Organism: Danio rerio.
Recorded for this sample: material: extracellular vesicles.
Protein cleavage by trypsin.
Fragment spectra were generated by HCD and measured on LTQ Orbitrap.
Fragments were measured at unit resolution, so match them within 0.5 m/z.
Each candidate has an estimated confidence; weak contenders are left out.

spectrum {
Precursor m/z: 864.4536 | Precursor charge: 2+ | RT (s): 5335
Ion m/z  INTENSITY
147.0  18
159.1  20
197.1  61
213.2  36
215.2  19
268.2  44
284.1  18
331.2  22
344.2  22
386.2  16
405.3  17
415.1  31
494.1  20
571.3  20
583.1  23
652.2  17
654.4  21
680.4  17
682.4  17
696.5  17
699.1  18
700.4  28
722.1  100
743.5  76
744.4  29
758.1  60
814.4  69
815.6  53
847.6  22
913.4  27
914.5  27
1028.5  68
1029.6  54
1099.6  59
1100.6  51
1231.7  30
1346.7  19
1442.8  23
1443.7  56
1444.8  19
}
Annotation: 147.0 = y1 +K, 331.2 = y3 +AI, 743.5 = y8, 814.4 = y9 +A, 913.4 = y10 +V, 1028.5 = y11 +S(fo), 1099.6 = y12 +A, 1442.8 = y15 +PDM, 722.1 = y15++, 215.2 = b2 +IT, 700.4 = b7, 197.1 = b2-H2O, 268.2 = b3-H2O, 682.4 = b7-H2O, 744.4 = y8 isotope, 1029.6 = y11 isotope, 1100.6 = y12 isotope
Top candidate: ITAPDMAS(fo)VAGAANVAIK (0.90)
Share of listed intensity explained: 56% | Cleavages seen: 9 of 17 | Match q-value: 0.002 | Observed mass: 1726.893 Da | Residues whose order the peaks leave open: I1-T2, P4-M6, G11-V15, A16-I17